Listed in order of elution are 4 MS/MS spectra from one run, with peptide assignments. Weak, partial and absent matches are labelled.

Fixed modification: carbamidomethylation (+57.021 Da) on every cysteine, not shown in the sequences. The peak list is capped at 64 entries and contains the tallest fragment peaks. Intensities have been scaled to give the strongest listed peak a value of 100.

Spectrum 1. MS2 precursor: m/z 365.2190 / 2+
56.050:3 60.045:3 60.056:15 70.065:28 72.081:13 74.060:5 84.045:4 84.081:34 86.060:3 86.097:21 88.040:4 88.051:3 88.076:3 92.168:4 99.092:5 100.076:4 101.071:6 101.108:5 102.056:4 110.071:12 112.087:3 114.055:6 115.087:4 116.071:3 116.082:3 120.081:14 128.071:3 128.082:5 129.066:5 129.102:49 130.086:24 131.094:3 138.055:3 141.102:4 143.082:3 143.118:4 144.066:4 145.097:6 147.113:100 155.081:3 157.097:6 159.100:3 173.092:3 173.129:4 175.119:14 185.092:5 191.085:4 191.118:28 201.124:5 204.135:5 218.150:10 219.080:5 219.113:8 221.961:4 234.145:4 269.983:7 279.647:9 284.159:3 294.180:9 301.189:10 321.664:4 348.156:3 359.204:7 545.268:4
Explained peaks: -
Suggested sequence: no confident match

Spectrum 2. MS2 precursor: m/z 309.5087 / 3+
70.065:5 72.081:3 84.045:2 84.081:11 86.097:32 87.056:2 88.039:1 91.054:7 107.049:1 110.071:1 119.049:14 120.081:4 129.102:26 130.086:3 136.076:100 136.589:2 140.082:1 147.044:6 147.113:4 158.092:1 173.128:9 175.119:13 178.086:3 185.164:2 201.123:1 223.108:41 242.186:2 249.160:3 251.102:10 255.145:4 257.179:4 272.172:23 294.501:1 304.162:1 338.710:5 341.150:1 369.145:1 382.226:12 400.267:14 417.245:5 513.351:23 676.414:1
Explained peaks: y1 at 175.119, y2 at 272.172, y2^2+ at 136.589, y3 at 400.267, y4 at 513.351, y4^2+ at 257.179, y5 at 676.414, y5^2+ at 338.710, y6^2+ at 382.226, b2 at 251.102, y1-17 at 158.092, y2-17 at 255.145, a2 at 223.108, int. LK at 242.186, P immonium at 70.065, K-17 immonium at 84.081, L/I immonium at 86.097, Y immonium at 136.076
Suggested sequence: YSYLKPR - confident

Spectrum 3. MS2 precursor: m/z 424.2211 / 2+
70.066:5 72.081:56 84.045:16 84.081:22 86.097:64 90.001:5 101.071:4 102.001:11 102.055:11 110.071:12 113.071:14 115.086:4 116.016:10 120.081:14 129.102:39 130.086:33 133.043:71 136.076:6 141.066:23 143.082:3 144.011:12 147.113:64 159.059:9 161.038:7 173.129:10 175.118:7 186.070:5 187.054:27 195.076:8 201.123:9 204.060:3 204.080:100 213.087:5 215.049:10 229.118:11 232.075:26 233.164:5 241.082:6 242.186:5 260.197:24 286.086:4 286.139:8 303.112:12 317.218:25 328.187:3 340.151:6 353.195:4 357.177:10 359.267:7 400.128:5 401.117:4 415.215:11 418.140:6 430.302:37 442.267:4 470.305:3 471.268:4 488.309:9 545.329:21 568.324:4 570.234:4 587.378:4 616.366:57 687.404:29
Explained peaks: y1 at 147.113, y2 at 260.197, y3 at 317.218, y4 at 430.302, y5 at 545.329, y6 at 616.366, y7 at 687.404, b2 at 232.075, b3 at 303.112, b4 at 418.140, y1-18 at 129.102, y1-17 at 130.086, y2-18 at 242.186, b4-18 at 400.128, b6-18 at 570.234, a1 at 133.043, a2 at 204.080, precursor-18^2+ at 415.215, int. AA-28 at 115.086, int. AA at 143.082, int. DL-28 at 201.123, int. DL at 229.118, int. DLG at 286.139, int. ADLG at 357.177, K-17 immonium at 84.081, L/I immonium at 86.097
Suggested sequence: CAADLGLK - confident

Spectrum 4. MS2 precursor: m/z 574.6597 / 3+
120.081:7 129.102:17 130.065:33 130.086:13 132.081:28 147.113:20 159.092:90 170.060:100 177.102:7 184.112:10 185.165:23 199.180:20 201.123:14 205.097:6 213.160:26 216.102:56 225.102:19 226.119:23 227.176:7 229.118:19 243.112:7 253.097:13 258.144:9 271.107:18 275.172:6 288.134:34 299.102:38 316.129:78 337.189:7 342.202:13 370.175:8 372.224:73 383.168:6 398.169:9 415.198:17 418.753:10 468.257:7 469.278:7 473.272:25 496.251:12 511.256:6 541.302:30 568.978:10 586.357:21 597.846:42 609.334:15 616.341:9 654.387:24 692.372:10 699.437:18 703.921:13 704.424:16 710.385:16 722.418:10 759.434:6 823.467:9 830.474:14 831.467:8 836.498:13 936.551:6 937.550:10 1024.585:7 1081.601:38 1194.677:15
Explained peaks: y1 at 147.113, y2 at 275.172, y3 at 372.224, y4 at 473.272, y5 at 586.357, y6 at 699.437, y7 at 836.498, y7^2+ at 418.753, y8 at 937.550, y8^2+ at 469.278, y9 at 1024.585, y10 at 1081.601, y10^2+ at 541.302, y11 at 1194.677, y11^2+ at 597.846, y12^2+ at 654.387, y13^2+ at 703.921, b2 at 316.129, b3 at 415.198, y1-18 at 129.102, y1-17 at 130.086, y2-17 at 258.144, y14-18^2+ at 759.434, b11-18^2+ at 616.341, a2 at 288.134, precursor-17^3+ at 568.978, int. VL-28 at 185.165, int. LI-28 at 199.180, int. EV-28 at 201.123, int. VL at 213.160, int. PQ at 226.119, int. LI at 227.176, int. EV at 229.118, int. EVL at 342.202, int. GSTH at 383.168, W immonium at 159.092, y13^2+ M+1 at 704.424
Suggested sequence: WEVLIGSTHILTPQK - confident

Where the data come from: Source species: Mus musculus. Recorded for this sample: material: brain tryptic digest; dose: 500 ng peptide injected. The proteins were cleaved with trypsin. Spectra were acquired by HCD fragmentation; the instrument was Q Exactive.